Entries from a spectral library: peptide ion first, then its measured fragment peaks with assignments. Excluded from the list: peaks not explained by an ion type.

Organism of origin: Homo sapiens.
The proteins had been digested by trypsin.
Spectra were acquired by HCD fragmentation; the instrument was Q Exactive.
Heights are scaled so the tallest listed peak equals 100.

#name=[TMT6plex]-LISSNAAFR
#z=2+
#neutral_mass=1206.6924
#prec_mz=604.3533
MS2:
120.081,34 (Imm-F)
158.092,18 (y1-NH3)
175.119,59 (y1)
191.118,6 (int(AF-CO))
219.113,4 (int(AF))
230.170,100 (intact tag)
305.161,19 (y2-NH3)
315.259,37 (a1)
322.187,3 (y2)
343.254,53 (b1)
360.152,9 (int(SSNA))
376.197,8 (y3-NH3)
393.224,4 (y3)
428.343,8 (a2)
456.338,24 (b2)
464.261,6 (y4)
543.371,16 (b3)
561.279,9 (y5-NH3)
578.304,3 (y5)
595.347,9 (precursor-H2O^2)
612.391,10 (b4-H2O)
630.404,15 (b4)
665.338,10 (y6)
716.449,4 (a5)
744.445,43 (b5)
752.368,32 (y7)
787.490,9 (a6)
815.481,35 (b6)
847.443,3 (y8-H2O)
865.454,39 (y8)
886.519,33 (b7)
$$$$
ID confidence: high, 99%

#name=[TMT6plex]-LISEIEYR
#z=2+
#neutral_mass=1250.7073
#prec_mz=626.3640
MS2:
136.076,30 (Imm-Y)
158.092,22 (y1-NH3)
175.119,48 (y1)
201.123,8 (int(IS))
230.170,100 (intact tag)
243.134,7 (int(EI))
312.156,7 (int(ISE-H2O))
315.259,23 (a1)
321.156,23 (y2-NH3)
330.166,7 (int(ISE))
338.182,77 (y2)
343.254,48 (b1)
428.344,6 (a2)
456.338,24 (b2)
543.371,14 (b3)
580.308,18 (y4)
644.419,14 (a4)
654.403,8 (b4-H2O)
672.414,66 (b4)
785.497,25 (b5)
796.380,17 (y6)
909.466,23 (y7)
914.539,37 (b6)
$$$$
ID confidence: fairly high, 90%

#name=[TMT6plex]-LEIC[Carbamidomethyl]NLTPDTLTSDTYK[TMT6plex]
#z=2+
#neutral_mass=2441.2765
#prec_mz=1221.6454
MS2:
213.087,2 (int(PD))
230.170,88 (intact tag)
275.081,4 (int(C[Carbamidomethyl]N))
296.124,4 (int(TPD-H2O))
314.135,7 (int(TPD))
315.259,21 (a1)
343.254,36 (b1)
376.276,43 (y1)
388.165,5 (int(IC[Carbamidomethyl]N))
444.302,21 (a2)
472.297,100 (b2)
539.339,20 (y2)
557.385,14 (a3)
585.381,34 (b3)
622.377,2 (y3-H2O)
640.387,62 (y3)
717.416,11 (a4)
745.412,26 (b4)
755.415,12 (y4)
831.461,13 (a5)
842.445,19 (y5)
859.454,55 (b5)
925.484,2 (y6-H2O)
943.490,17 (y6)
972.538,39 (b6)
1045.589,9 (a7)
1055.575,10 (b7-H2O)
1056.578,11 (y7)
1073.587,34 (b7)
1139.613,2 (y8-H2O)
1157.626,17 (y8)
1213.133,5 (precursor-NH3^2)
1272.658,3 (y9)
1285.665,8 (b9)
1351.693,6 (y10-H2O)
1369.703,45 (y10)
1386.714,2 (b10)
1470.755,8 (y11)
1583.838,4 (y12)
1697.883,3 (y13)
1857.909,4 (y14)
$$$$
ID confidence: high, 99%

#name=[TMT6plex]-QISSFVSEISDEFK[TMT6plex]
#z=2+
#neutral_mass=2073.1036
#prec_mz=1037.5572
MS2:
120.081,3 (Imm-F)
230.170,94 (intact tag)
330.234,35 (a1)
358.228,100 (b1)
376.276,42 (y1)
443.317,17 (a2)
471.313,37 (b2)
523.344,33 (y2)
530.350,6 (a3)
540.334,3 (b3-H2O)
558.345,28 (b3)
617.382,8 (a4)
627.366,11 (b4-H2O)
634.378,9 (y3-H2O)
645.376,28 (b4)
652.387,51 (y3)
764.449,18 (a5)
767.413,14 (y4)
774.434,8 (b5-H2O)
792.445,40 (b5)
836.435,4 (y5-H2O)
854.446,27 (y5)
863.520,6 (a6)
891.514,26 (b6)
960.537,5 (b7-H2O)
967.528,13 (y6)
978.545,12 (b7)
1028.557,6 (precursor-H2O^2)
1029.046,5 (precursor-NH3^2)
1079.596,5 (a8)
1089.577,10 (b8-H2O)
1096.574,7 (y7)
1107.585,20 (b8)
1165.593,4 (y8-H2O)
1183.604,28 (y8)
1220.671,11 (b9)
1282.671,14 (y9)
1422.725,12 (b11)
1429.739,8 (y10)
1516.772,8 (y11)
1551.777,5 (b12)
1585.792,4 (y12-H2O)
1603.807,16 (y12)
1716.889,10 (y13)
$$$$
ID confidence: high, 99%

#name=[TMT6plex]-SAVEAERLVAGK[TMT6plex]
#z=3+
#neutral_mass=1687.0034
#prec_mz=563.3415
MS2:
230.170,100 (intact tag)
317.202,13 (b1)
376.275,75 (y1)
388.239,16 (b2)
433.297,40 (y2)
436.797,17 (y6^2)
486.770,18 (b7^2)
487.308,22 (b3)
504.335,57 (y3)
536.837,27 (y8^2)
586.376,11 (y4-NH3)
603.403,41 (y4)
616.350,44 (b4)
628.364,7 (b10^2)
650.893,9 (y10^2)
687.388,20 (b5)
716.486,19 (y5)
816.431,11 (b6)
955.503,23 (b7-NH3)
1068.589,10 (b8-NH3)
$$$$
ID confidence: high, 99%

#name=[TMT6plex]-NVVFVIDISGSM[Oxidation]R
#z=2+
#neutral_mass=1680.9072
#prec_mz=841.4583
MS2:
120.081,17 (Imm-F)
175.119,16 (y1)
230.170,63 (intact tag)
316.218,10 (a1)
344.213,42 (b1)
415.286,25 (a2)
443.281,44 (b2)
514.356,4 (a3)
542.350,38 (b3)
602.325,56 (y6-CH4SO)
620.323,12 (y11^2)
661.420,7 (a4)
666.324,9 (y6)
689.419,33 (b4)
717.352,9 (y7-CH4SO)
788.488,24 (b5)
809.461,100 (precursor-CH4SO^2)
830.438,11 (y8-CH4SO)
901.571,11 (b6)
929.504,12 (y9-CH4SO)
1016.599,35 (b7)
1076.574,23 (y10-CH4SO)
1129.685,3 (b8)
1175.640,19 (y11-CH4SO)
1274.708,13 (y12-CH4SO)
$$$$
ID confidence: high, 99%